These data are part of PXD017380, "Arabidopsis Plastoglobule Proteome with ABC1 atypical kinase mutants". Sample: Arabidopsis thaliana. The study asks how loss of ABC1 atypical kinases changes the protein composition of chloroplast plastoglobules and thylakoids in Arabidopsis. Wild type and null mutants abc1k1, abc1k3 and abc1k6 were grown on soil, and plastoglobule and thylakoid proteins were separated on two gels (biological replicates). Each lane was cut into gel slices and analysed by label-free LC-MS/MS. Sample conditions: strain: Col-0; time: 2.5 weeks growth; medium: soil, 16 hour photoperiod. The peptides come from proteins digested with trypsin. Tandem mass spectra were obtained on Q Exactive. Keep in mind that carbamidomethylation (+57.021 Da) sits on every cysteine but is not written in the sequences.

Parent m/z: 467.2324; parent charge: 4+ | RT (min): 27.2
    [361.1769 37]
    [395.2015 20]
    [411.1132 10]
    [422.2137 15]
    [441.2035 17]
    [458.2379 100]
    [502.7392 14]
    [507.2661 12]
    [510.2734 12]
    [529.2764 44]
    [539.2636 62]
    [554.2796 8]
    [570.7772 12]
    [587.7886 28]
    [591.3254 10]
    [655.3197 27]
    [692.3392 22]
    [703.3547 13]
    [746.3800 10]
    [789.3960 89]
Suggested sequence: GLGM[Oxidation]HVITHDPYAPADR
Match probability: 0.90
Mods: oxidation on M4
Formula: C81H124N24O25S
Monoisotopic mass: 1864.8890 Da
Mass error: +6.1 ppm
Backbone bonds with an ion: 5 of 16
Neutral mass: 1864.900 Da
Annotated peaks: y4 = 458.24, y5 = 529.28, y6 = 692.34, y7 = 789.40, y7^2+ = 395.20, y13^2+ = 746.38, b10^2+ = 539.26, b11^2+ = 587.79, y4-NH3 = 441.20